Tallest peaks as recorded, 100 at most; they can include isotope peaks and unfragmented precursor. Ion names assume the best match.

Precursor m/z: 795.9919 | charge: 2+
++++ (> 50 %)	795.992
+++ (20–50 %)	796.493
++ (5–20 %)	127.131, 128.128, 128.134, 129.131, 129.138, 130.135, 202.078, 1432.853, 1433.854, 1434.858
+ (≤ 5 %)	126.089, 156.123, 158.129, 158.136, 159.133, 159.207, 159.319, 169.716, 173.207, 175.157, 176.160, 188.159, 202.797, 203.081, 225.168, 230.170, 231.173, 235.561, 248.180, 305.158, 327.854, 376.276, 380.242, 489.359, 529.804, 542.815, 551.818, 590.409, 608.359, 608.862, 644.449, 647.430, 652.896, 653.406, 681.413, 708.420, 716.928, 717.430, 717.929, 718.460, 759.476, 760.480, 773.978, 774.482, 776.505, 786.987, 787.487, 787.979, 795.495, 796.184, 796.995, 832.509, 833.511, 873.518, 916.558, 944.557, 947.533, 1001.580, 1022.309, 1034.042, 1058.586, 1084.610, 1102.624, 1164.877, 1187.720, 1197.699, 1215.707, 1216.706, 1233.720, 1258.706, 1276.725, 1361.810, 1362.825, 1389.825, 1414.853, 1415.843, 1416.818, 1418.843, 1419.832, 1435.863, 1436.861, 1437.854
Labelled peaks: 376.276 y1; 489.359 y2; 590.409 y3; 647.430 y4; 718.460 y5; 832.509 y6; 947.533 y7; 652.896 y8²⁺; 644.449 b2; 759.476 b3; 873.518 b4; 944.557 b5; 1001.580 b6; 1102.624 b7; 551.818 b7²⁺; 1215.707 b8; 608.359 b8²⁺; 1084.610 b7-H2O; 542.815 b7-H2O²⁺; 1197.699 b8-H2O; 916.558 a5; 1187.720 a8; 786.987 prec-H2O²⁺; 795.992 prec²⁺; 230.170 tag ion; 127.131 reporter ion; 128.128 reporter ion; 128.134 reporter ion; 129.131 reporter ion; 129.138 reporter ion; 130.135 reporter ion; 231.173 tag ion+i; 608.862 b8²⁺+i; 760.480 b3+i; 787.487 prec-H2O²⁺+i; 796.493 prec²⁺+i; 796.995 prec²⁺+2i; 833.511 y6+i; 1216.706 b8+i
Best candidate: (tmt)-GK(tmt)DNAGTIK(tmt) (almost certain, 99%)
Modified residues: a TMT 6/10/11-plex tag on the N-terminus, a TMT 6/10/11-plex tag on K2 and a TMT 6/10/11-plex tag on K9
Calculated mass: 1589.9709 Da
Mass error: -1.1 ppm
Matched intensity: 76%
Backbone bonds with an ion: 8 of 8
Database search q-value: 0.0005
Neutral mass: 1589.969 Da
Stretches of unproven order: none

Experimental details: Organism(s): Chryseobacterium sp. P567. The sample: strain: WX1; material: cells; time: 24 h; medium: doxycycline degradation medium. Protease for the digest: trypsin. The spectra come from Orbitrap Exploris 480, and fragmentation was by HCD.